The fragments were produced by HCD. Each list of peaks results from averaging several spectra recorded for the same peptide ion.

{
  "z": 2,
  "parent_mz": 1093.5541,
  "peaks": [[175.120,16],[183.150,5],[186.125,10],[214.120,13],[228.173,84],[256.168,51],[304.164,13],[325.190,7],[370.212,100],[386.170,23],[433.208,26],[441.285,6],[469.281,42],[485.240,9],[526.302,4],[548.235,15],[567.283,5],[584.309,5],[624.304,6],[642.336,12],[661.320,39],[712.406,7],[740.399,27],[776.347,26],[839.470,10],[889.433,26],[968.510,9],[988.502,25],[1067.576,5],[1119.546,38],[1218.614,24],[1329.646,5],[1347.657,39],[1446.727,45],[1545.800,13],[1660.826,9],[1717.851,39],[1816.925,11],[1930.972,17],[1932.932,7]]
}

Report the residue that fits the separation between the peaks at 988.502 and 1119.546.
Observed difference: 131.044. Matching residue: methionine (M). Residue mass: 131.040.

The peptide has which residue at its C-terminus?
Arginine, symbol R.

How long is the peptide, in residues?
Its length is 19 residues.

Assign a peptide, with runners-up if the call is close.
#1 (cam)-VVNVGDVVEVMVLDIDEER, 99%

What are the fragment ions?
175.120 is y1+, 186.125 is int(VN-CO), 214.120 is int(VN), 228.173 is a2+, 256.168 is b2+, 304.164 is y2+, 370.212 is b3+, 386.170 is int(NVGD), 433.208 is y3+, 441.285 is a4+, 469.281 is b4+, 526.302 is b5+, 548.235 is y4+, 624.304 is b6-NH3+, 661.320 is y5+, 712.406 is a7+, 740.399 is b7+, 776.347 is y6+, 839.470 is b8+, 889.433 is y7+, 968.510 is b9+, 988.502 is y8+, 1067.576 is b10+, 1119.546 is y9+, 1218.614 is y10+, 1329.646 is y11-H2O+, 1347.657 is y11+, 1446.727 is y12+, 1545.800 is y13+, 1660.826 is y14+, 1717.851 is y15+, 1816.925 is y16+, 1930.972 is y17+